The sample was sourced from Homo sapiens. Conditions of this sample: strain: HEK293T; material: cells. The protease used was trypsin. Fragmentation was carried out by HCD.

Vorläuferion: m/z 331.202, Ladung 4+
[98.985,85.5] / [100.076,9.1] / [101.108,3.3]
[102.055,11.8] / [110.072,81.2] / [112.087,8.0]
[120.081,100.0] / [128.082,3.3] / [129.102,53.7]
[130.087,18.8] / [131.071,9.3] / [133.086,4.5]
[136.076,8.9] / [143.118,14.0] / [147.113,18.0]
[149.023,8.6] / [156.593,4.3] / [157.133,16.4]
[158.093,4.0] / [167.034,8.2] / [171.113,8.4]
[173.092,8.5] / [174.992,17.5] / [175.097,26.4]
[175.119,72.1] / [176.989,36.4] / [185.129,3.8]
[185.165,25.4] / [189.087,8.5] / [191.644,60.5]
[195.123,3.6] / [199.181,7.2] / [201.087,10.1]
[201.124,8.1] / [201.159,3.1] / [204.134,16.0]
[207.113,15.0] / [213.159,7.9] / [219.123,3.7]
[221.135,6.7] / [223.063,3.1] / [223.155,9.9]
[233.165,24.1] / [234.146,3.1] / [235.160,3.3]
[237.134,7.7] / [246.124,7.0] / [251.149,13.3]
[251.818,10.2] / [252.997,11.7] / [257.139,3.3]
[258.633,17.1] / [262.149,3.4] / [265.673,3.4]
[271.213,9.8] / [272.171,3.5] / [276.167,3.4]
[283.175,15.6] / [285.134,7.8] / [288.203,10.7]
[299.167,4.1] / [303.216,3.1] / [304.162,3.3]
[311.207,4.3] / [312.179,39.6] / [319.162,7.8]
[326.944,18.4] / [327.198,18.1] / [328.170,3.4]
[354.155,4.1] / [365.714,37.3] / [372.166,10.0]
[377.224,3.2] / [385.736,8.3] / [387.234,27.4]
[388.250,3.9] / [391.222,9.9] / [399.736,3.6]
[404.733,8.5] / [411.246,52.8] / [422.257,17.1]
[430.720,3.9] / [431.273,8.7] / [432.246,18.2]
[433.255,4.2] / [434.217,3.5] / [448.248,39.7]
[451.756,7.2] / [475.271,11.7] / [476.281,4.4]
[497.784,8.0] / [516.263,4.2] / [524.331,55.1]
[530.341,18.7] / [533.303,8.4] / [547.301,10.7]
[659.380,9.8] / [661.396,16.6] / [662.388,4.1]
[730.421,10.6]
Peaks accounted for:
ion	m/z
y1 +R	175.119
y2 +H	312.179
y2++	156.593
y3 +V	411.246
y4 +L	524.331
y5+++ +H	221.135
y6++ +F	404.733
y7++ +S	448.248
y7+++	299.167
y8++ +V	497.784
y9++ +A	533.303
b2++ +KK	129.102
b7++	399.736
y1-NH3	158.093
b3-NH3	311.207
b7-NH3++	391.222
a1	101.108
prec-NH3++++	326.944
prec++	661.396
SFH-H2O internal	354.155
SFH internal	372.166
imm H	110.072
imm R-NH3	112.087
imm F	120.081
prec-NH3++++ isotope	327.198
Match: KKAVSFHLVHR (very high, 99%)
Modifications: none
Formula: C61H100N20O13
Monoisotopic mass: 1320.7779 Da
Share of listed intensity explained: 42%
Taxon: Homo sapiens
Measured neutral mass: 1320.779 Da